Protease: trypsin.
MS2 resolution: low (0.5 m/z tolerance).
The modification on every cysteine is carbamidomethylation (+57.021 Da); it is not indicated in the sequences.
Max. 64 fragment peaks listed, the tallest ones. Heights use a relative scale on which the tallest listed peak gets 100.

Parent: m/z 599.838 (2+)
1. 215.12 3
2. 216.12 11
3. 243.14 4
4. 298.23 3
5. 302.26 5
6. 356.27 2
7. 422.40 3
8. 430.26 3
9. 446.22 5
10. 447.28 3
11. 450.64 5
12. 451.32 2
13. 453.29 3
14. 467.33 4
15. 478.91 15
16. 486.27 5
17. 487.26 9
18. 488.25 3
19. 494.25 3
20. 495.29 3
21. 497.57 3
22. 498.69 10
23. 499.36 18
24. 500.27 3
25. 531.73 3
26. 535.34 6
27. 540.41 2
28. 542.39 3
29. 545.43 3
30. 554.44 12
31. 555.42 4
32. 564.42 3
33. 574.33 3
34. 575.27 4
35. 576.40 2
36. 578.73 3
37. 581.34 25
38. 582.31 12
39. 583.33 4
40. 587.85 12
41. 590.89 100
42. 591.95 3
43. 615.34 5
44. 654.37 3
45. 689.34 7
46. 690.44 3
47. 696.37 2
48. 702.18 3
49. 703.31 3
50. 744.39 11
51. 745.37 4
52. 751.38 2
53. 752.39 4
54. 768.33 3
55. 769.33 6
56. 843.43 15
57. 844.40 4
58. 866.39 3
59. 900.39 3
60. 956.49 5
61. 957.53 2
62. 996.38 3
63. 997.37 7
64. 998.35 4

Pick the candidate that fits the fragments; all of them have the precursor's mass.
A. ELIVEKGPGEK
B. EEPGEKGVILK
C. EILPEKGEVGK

Choose A, ELIVEKGPGEK.

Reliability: firm
Fragment ions:
prec-H2O^2	590.89
y9^2	478.91
y8	843.43
y7	744.39
y5	487.26
y9	956.49
y6	615.34
y8 13C	844.40
b2	243.14
y7 13C	745.37
b7-NH3	752.39
y5 13C	488.25
a2	215.12
y4	430.26
b8	866.39
y9 13C	957.53
b7-H2O	751.38
b3	356.27